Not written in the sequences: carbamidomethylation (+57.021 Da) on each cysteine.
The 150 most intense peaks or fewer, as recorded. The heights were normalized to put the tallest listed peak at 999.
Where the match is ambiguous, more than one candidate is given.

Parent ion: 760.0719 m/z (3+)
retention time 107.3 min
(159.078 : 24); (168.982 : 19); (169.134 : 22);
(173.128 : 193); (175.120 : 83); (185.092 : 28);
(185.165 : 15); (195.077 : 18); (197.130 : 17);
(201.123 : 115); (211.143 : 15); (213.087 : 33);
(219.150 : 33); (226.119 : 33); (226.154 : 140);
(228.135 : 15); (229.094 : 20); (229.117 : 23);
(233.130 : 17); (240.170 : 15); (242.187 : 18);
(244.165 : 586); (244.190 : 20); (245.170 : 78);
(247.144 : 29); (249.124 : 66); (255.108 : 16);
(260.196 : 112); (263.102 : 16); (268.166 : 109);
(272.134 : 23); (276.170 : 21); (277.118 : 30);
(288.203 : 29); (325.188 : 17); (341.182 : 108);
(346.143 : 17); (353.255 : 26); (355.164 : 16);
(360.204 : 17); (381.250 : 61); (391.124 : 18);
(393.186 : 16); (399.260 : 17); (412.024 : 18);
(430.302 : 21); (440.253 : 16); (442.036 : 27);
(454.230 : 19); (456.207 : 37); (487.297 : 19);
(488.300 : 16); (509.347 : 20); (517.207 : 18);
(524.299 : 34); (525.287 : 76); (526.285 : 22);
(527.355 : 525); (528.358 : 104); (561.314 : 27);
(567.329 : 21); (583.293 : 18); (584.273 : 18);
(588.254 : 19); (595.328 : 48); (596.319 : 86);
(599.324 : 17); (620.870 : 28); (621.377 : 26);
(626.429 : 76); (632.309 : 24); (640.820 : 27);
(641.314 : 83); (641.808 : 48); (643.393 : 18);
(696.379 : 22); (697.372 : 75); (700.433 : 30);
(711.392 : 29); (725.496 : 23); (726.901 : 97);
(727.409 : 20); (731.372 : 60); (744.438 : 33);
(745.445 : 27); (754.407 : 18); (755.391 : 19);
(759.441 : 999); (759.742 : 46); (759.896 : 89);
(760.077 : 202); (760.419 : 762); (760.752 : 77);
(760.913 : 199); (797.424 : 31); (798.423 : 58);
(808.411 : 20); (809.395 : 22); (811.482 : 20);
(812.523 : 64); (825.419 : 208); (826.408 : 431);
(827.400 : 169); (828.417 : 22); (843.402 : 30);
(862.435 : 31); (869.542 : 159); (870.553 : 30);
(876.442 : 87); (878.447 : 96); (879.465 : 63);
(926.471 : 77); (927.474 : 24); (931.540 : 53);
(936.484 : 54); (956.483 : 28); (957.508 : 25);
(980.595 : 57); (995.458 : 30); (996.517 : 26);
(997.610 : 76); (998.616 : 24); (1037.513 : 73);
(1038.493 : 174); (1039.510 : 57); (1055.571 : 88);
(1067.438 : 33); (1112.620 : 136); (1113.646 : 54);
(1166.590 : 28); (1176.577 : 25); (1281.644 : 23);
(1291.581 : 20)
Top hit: N(+0.98)RGPVATEPDKDQGSVVPGLLK
Conf.: firm
Molecular formula: C98H164N28O34
Monoisotopic mass: 2277.1965 Da
Share of listed intensity explained: 34%
Bonds covered: 15 of 21
Neutral mass: 2277.194 Da
Annotated peaks:
  242.19 y2-H2O
  255.11 b2-NH3
  260.20 y2
  268.17 internal-PVA
  272.13 b2
  325.19 internal-GPVA
  341.18 internal-PDK
  381.25 internal-PGLL
  430.30 y4
  525.29 b5
  527.36 y5
  528.36 y5 isotope
  584.27 internal-PDKDQ
  596.32 b6
  620.87 y12++
  621.38 y12++ isotope
  626.43 y6
  632.31 b12-H2O++
  641.31 b12++
  697.37 b7
  725.50 y7
  726.90 y14++
  754.41 parent-NH3+++
  760.08 parent+++
  808.41 b8-H2O
  809.40 b8-NH3
  812.52 y8
  826.41 b8
  869.54 y9
  870.55 y9 isotope
  876.44 b17++
  980.60 y10-NH3
  997.61 y10
  998.62 y10 isotope
  1038.49 b10
  1112.62 y11
  1166.59 b11

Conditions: Species listed for the study: Macaca mulatta and Rattus norvegicus. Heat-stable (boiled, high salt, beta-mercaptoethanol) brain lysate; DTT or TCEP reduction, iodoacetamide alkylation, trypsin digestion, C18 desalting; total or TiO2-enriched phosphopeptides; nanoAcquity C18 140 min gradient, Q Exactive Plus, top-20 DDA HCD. Sample details: material: dorsolateral prefrontal cortex; time: 25.3 years of age; age group: aged; extract: heat-stable fraction, total lysate (unenriched). The peptides result from digestion with trypsin.